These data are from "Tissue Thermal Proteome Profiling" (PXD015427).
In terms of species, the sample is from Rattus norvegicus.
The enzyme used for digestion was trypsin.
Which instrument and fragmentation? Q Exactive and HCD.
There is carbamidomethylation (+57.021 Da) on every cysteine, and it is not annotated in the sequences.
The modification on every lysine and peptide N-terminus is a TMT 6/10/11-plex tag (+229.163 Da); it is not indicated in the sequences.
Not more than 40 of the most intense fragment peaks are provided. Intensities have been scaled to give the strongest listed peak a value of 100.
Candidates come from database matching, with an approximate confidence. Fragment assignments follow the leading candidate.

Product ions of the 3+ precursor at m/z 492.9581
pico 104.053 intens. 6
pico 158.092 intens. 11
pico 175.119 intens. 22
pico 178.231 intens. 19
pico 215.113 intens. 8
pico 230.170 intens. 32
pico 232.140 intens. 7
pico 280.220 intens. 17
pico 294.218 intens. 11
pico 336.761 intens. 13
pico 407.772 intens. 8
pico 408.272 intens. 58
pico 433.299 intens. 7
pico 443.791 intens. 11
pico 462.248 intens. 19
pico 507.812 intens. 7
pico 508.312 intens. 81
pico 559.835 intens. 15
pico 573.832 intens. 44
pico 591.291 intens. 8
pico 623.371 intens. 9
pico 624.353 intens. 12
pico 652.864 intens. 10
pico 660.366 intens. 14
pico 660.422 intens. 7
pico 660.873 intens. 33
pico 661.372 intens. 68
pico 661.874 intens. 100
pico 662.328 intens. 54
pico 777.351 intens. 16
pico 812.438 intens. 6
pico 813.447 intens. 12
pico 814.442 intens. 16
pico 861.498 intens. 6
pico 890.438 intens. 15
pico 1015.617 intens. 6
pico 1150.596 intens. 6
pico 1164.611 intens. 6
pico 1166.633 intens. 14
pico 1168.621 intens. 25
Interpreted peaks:
  175.119 y1
  232.140 y2
  462.248 y4
  591.291 y5
  662.328 y6
  777.351 y7
  890.438 y8
  294.218 b1(2+)
  408.272 b3(2+)
  443.791 b4(2+)
  1015.617 b5
  508.312 b5(2+)
  573.832 b6(2+)
  623.371 b7(2+)
  158.092 y1-NH3
  215.113 y2-NH3
  104.053 Imm-M
  230.170 cleaved tag
Top candidate: KIDAEMVGR
Match confidence: near certain, 99%
Modified residues: only the fixed ones
Monoisotopic mass: 1475.8536 Da
Mass error: -0.7 ppm
Explained intensity: 50%
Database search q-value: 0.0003
Species: Rattus norvegicus
Measured neutral mass: 1475.852 Da
Order not fixed by the main ion series: none